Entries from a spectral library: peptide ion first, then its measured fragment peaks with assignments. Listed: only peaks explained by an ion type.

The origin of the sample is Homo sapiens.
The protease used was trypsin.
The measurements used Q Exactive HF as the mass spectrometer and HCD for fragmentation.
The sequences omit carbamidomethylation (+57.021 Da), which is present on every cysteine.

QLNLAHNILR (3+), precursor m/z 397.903
{84.044, 25} (immonium Q-NH3)
{86.096, 100} (immonium L/I)
{87.055, 9} (immonium N)
{101.071, 7} (a1)
{110.071, 73} (immonium H)
{112.087, 4} (immonium R-NH3)
{158.093, 3} (y1-NH3)
{175.119, 29} (y1)
{181.109, 2} (int AH-CO)
{200.139, 18} (int LN-CO)
{209.104, 11} (int AH)
{214.155, 7} (a2)
{224.140, 6} (b2-H2O)
{225.123, 8} (b2-NH3)
{228.134, 14} (int LN)
{252.108, 5} (int HN)
{271.176, 6} (y2-NH3)
{288.203, 11} (y2)
{318.185, 2} (y5-NH3²⁺)
{326.698, 32} (y5²⁺)
{330.184, 2} (b6-H2O²⁺)
{338.182, 14} (b3-H2O)
{339.164, 12} (b3-NH3)
{362.217, 16} (y6²⁺)
{387.206, 5} (b7-H2O²⁺)
{391.901, 8} (prec-H2O³⁺)
{401.287, 12} (y3)
{418.759, 5} (y7²⁺)
{436.231, 4} (int NLAH)
{451.268, 15} (b4-H2O)
{467.268, 11} (y8-NH3²⁺)
{475.777, 4} (y8²⁺)
{498.302, 5} (y4-NH3)
{515.330, 57} (y4)
{522.304, 14} (b5-H2O)
{635.362, 2} (y5-NH3)
{652.391, 26} (y5)
{723.426, 24} (y6)
Reliability: near certain